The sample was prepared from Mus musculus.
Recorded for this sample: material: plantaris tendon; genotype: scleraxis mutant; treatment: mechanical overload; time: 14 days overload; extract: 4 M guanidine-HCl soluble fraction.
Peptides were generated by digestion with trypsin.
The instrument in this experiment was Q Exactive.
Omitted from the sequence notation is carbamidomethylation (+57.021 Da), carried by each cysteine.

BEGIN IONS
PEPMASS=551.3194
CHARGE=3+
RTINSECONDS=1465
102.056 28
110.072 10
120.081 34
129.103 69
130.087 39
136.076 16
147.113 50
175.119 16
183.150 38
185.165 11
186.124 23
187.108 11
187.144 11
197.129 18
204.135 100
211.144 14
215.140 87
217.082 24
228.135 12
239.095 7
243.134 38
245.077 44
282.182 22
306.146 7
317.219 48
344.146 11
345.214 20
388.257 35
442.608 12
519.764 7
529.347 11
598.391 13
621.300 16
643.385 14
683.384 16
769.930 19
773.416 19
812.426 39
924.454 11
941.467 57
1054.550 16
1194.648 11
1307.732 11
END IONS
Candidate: IEEIRLEGNPIALGK, 0.99
Elemental formula: C73H126N20O23; Explained intensity: 58%; Bond coverage: 7 of 14; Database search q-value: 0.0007; Protein: Mimecan (Ogn, Q62000); Location: 267-281
Fragment matches: 102.056 -> immonium E, 129.103 -> y1-H2O, 130.087 -> y1-NH3, 147.113 -> y1, 183.150 -> PI-CO internal, 186.124 -> y2-H2O, 187.108 -> y2-NH3, 204.135 -> y2, 211.144 -> PI internal, 215.140 -> a2, 243.134 -> b2, 282.182 -> PIA internal, 317.219 -> y3, 388.257 -> y4, 598.391 -> y6, 769.930 -> y14^2+, 1054.550 -> b9